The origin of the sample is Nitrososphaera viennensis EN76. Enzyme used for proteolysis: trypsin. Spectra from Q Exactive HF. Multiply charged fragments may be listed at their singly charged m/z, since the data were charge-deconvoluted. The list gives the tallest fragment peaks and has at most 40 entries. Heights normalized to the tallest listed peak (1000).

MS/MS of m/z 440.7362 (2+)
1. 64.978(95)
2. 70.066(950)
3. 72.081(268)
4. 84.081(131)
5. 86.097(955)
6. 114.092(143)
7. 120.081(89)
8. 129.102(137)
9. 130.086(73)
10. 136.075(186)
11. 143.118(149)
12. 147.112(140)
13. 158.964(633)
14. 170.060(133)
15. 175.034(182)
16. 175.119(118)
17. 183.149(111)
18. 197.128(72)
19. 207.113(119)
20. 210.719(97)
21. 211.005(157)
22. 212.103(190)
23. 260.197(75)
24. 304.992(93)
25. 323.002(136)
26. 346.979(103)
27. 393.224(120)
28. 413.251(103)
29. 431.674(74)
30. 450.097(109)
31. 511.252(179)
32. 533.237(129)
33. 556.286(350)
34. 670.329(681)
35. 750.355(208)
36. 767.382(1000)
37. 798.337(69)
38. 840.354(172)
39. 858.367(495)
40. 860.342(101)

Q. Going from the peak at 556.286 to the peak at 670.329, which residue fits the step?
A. The observed gap, 114.043, agrees with the residue mass of asparagine (N), 114.043.

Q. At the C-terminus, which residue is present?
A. It is arginine (R).

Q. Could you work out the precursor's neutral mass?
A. 879.458 Da, where the mass equals 2 times (m/z − 1.00728).

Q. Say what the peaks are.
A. 175.119 -> y1 +R, 393.224 -> y3 +AF, 556.286 -> y4 +Y, 670.329 -> y5 +N, 767.382 -> y6 +P, 750.355 -> y6-NH3, 183.149 -> a2, 212.103 -> PN internal, 70.066 -> P immonium, 86.097 -> L/I immonium, 120.081 -> F immonium, 136.075 -> Y immonium

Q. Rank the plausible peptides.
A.
- LPNYAFR | 99%

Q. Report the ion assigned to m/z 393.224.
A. m/z 393.224 is due to y3, that is, the last 3 residues (AFR), charge 1+.

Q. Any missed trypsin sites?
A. None.